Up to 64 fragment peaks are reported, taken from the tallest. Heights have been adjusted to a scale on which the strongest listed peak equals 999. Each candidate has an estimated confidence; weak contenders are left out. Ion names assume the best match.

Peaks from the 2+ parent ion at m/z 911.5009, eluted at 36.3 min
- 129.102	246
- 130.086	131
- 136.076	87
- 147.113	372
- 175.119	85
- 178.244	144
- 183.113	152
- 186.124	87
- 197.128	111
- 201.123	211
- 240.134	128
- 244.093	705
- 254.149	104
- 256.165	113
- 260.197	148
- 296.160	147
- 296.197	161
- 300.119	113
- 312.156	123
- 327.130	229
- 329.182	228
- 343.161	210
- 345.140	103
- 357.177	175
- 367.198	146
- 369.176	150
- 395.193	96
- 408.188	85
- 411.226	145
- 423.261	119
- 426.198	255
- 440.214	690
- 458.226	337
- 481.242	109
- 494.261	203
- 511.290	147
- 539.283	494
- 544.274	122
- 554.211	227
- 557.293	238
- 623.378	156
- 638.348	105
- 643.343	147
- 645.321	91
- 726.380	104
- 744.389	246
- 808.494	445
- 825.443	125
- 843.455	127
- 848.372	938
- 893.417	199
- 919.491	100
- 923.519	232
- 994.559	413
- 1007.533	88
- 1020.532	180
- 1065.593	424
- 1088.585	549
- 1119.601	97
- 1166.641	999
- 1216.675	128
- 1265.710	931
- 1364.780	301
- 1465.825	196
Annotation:
129.102: y1-H2O
130.086: y1-NH3
136.076: imm(Y)
147.113: y1
183.113: TV-H2O internal
186.124: GK internal
201.123: TV internal
244.093: b3
260.197: y2
329.182: a4
357.177: b4
423.261: y3
440.214: b5-H2O
458.226: b5
539.283: b6-H2O
557.293: b6
623.378: y5
638.348: b7-H2O
808.494: y7
923.519: y8
994.559: y9
1065.593: y10
1166.641: y11
1265.710: y12
1364.780: y13
1465.825: y14
Putative peptide: AGDLTVVTAADGKTVYLK [99%]
Mods: none; Molecular formula: C81H136N20O27; Calculated monoisotopic mass: 1820.9884 Da; Precursor mass error: -0.6 ppm; Matched intensity: 57%; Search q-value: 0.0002; Specificity: one end was not made by the enzyme; Order not fixed by the main ion series: A1-D3, G12-K13, T14-V15

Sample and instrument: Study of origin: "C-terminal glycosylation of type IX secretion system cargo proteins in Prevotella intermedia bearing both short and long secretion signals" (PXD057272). Source organism: Prevotella intermedia ATCC 25611 = DSM 20706. Experimental condition: strain: ATCC 25611; medium: brain-heart infusion and tryptic soy broth with hemin, vitamin K and cysteine; time: 24 h growth. Protease: trypsin. The instrument was Orbitrap Fusion Lumos.